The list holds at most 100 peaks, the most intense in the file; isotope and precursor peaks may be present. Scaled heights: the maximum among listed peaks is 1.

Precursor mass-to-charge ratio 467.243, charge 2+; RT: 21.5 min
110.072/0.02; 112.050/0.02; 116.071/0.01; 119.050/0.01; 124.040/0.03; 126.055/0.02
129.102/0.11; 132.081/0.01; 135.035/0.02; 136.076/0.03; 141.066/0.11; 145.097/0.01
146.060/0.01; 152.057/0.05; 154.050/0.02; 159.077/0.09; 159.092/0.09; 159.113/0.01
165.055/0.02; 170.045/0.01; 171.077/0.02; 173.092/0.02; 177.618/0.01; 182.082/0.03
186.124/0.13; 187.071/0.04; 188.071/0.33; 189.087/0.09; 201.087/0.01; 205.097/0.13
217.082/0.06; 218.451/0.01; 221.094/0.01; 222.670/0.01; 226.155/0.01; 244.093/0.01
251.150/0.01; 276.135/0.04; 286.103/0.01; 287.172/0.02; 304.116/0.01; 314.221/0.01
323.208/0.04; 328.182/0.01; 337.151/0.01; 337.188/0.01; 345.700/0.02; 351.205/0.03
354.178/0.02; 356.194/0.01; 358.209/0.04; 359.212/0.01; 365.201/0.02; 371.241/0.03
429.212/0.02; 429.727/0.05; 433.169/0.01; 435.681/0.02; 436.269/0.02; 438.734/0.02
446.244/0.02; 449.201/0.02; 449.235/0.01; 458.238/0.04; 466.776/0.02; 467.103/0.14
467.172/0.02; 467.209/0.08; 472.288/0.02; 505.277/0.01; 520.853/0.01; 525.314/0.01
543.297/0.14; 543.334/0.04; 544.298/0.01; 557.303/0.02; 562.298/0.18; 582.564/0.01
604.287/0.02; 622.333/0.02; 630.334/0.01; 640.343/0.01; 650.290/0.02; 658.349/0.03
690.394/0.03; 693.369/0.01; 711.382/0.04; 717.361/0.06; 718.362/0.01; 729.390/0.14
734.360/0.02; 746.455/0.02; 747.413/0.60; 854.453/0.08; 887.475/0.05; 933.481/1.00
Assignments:
* 205.097 = y1 +W
* 276.135 = y2 +A
* 505.277 = y4 +KT
* 562.298 = y5 +G
* 690.394 = y6 +K
* 345.700 = y6^2
* 747.413 = y7 +G
* 438.734 = y8^2 +E
* 187.071 = b2 +GE
* 244.093 = b3 +G
* 429.212 = b5 +KG
* 557.303 = b6 +K
* 658.349 = b7 +T
* 729.390 = b8 +A
* 365.201 = b8^2
* 337.188 = y6-NH3^2
* 429.727 = y8-H2O^2
* 354.178 = b4-H2O
* 640.343 = b7-H2O
* 711.382 = b8-H2O
* 356.194 = b8-H2O^2
* 159.077 = a2
* 458.238 = prec-H2O^2
* 933.481 = prec
* 287.172 = internal-GKT
* 314.221 = internal-KGK
* 358.209 = internal-GKTA
* 371.241 = internal-GKGK
* 159.092 = imm. W
* 359.212 = internal-GKTA M+1
ID: GEGKGKTAW
How sure: 99%
Alternatives: nothing close
Elemental formula: C41H64N12O13; Calculated mass: 932.4716 Da; Matched intensity: 54%; Measured neutral mass: 932.471 Da

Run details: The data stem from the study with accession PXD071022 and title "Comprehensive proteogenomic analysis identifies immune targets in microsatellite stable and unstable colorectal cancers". Species sampled: Homo sapiens. Conditions of this sample: material: primary tumor tissue (sigmoid colon); clinical group: colon adenocarcinoma; extract: HLA class I peptides (W6/32 immunoprecipitation). Note that the peptides were measured with no protease digestion. Instrument for these spectra: Orbitrap Ascend.